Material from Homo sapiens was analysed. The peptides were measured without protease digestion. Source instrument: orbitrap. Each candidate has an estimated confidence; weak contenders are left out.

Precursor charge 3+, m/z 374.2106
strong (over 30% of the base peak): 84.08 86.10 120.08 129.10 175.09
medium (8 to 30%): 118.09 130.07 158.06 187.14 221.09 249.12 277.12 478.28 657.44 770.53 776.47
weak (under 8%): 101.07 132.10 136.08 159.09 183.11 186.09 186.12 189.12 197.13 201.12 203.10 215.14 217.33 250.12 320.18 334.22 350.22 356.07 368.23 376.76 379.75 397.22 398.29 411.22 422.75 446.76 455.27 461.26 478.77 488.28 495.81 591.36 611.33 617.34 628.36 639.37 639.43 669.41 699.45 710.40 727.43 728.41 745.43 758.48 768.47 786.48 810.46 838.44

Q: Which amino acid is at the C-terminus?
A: Valine, i.e. V.

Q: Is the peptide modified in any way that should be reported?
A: No, none to report.

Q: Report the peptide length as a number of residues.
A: Length: 9 residues.

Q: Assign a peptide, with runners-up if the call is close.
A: FEVKKWNAV
Chance of being right: 99%

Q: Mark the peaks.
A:
Imm-K-NH3	84.08
y1	118.09
Imm-F	120.08
Imm-W	159.09
y2	189.12
a2	249.12
b2	277.12
y7(2+)	422.75
y8-H2O(2+)	478.28
y8-NH3(2+)	478.77
y5	617.34
y6-NH3	728.41
y6	745.43

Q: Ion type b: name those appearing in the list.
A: b2.

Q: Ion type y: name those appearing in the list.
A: y1, y2, y5, y6 and y7.

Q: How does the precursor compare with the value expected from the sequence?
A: theoretical_mz=374.2098; error=+2.0 ppm.

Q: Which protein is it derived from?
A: E3 ubiquitin-protein ligase RBX1 (RBX1, P62877), residues 22 to 30.